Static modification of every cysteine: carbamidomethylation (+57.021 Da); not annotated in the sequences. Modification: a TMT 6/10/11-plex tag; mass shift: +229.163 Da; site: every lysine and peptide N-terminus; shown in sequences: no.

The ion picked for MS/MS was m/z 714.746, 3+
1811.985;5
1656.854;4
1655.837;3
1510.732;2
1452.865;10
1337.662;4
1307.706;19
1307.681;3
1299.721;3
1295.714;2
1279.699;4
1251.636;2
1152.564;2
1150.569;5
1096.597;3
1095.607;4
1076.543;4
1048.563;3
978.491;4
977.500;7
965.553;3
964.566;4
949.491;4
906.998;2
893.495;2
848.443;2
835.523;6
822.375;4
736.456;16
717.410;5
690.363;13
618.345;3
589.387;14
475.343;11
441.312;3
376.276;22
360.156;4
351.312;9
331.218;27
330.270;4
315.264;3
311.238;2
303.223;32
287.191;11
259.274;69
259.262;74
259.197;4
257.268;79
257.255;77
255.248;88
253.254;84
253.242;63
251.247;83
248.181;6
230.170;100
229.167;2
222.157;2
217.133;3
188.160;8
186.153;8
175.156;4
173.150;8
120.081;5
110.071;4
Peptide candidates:
#1 TPFDKMEVFNVK (99%)
Chemical formula: C91[13C]12H163N18[15N]3O25S
Source protein: Vitellogenin domain-containing protein (MGAL_10B076141, A0A8B6HLJ4)
Organism: Mytilus galloprovincialis
Measured neutral mass: 2141.216 Da
Residues the ladder does not order: P2-D4
Marked peaks: 230.170 -> intact tag; 303.223 -> a1; 331.218 -> b1; 376.276 -> y1; 1307.706 -> b7; 736.456 -> y4; 589.387 -> y3; 690.363 -> b4; 475.343 -> y2; 1452.865 -> y8; 835.523 -> y5; 120.081 -> imm(F); 1095.607 -> y7; 964.566 -> y6

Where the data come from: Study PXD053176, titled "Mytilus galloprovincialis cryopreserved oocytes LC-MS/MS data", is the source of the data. The analysed material came from Mytilus galloprovincialis. The sample: material: oocytes; multiplexed conditions: seawater control, DMSO 1.5 M, ethylene glycol 1.5 M, each cryoprotectant with flash freezing or monitored slow freezing; fraction: 7. Protease used: trypsin. Acquisition instrument: LTQ Orbitrap Elite.